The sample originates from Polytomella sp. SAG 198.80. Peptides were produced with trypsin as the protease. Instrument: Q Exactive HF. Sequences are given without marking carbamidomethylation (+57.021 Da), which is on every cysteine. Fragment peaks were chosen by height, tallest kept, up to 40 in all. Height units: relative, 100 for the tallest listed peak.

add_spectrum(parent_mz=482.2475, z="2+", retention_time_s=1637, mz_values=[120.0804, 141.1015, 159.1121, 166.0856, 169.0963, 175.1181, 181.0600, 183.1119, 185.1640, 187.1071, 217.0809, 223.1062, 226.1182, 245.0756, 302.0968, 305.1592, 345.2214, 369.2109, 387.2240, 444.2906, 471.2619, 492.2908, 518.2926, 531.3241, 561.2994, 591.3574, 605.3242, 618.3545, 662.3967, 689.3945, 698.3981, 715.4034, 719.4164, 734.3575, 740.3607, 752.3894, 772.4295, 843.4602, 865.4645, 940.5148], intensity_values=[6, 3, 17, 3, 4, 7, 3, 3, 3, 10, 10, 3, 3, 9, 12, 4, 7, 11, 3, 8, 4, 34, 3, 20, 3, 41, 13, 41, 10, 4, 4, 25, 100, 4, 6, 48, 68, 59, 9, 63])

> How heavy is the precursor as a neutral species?
By the relation M = (m/z − 1.00728) × 2, M is 962.480 Da.

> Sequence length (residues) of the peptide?
Length: 9 residues.

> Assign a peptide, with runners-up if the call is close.
DEGAVGLFR (prob. 0.99)

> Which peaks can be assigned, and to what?
y1	175.1181
y4	492.2908
y5	591.3574
y6	662.3967
y7	719.4164
b2	245.0756
b3	302.0968
y2-NH3	305.1592
a2	217.0809
F immonium	120.0804

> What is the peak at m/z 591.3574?
The ion y5 accounts for m/z 591.3574: the last 5 residues (VGLFR), charge 1+.

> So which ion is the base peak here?
m/z 719.4164 is y7: the last 7 residues (GAVGLFR), charge 1+.

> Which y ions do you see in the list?
y1, y4, y5, y6 and y7.

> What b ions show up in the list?
b2 and b3.